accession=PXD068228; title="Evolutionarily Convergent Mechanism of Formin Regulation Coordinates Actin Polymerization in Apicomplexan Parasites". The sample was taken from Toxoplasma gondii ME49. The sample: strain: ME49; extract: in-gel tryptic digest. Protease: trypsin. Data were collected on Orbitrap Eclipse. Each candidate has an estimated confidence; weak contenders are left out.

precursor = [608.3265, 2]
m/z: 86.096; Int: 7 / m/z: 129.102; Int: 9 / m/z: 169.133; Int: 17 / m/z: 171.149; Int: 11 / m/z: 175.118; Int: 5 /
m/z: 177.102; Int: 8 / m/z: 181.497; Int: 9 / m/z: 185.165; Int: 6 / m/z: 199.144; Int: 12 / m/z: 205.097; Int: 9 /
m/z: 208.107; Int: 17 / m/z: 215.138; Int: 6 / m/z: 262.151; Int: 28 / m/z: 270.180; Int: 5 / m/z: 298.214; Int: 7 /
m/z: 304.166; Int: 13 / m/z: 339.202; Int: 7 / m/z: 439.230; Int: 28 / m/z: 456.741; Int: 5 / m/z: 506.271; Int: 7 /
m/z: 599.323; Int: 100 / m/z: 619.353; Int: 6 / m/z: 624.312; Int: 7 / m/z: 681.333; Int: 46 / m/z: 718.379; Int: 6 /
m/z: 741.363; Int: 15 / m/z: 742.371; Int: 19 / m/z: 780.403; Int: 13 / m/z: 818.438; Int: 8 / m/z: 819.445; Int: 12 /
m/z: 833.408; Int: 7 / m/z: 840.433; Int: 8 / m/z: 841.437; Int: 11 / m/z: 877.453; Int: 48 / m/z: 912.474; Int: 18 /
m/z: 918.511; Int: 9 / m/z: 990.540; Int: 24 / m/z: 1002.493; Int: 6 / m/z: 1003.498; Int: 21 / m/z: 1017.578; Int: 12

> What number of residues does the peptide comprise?
11 residues.

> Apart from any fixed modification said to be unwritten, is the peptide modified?
No reportable modification.

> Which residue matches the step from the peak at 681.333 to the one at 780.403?
A gap of 99.070 fits valine (V), residue mass 99.068.

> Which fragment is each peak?
- y1 +R, 175.118
- y5, 624.312
- y6 +G, 681.333
- y7 +V, 780.403
- y8 +P, 877.453
- y8++, 439.230
- y9 +L, 990.540
- b3 +QPL, 339.202
- b2-H2O, 208.107
- precursor-H2O++, 599.323
- L/I immonium, 86.096

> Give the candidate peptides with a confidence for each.
QPLPVGTQYGR
Probability: 0.99
Lower-ranked matches: n/a

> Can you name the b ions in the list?
b3.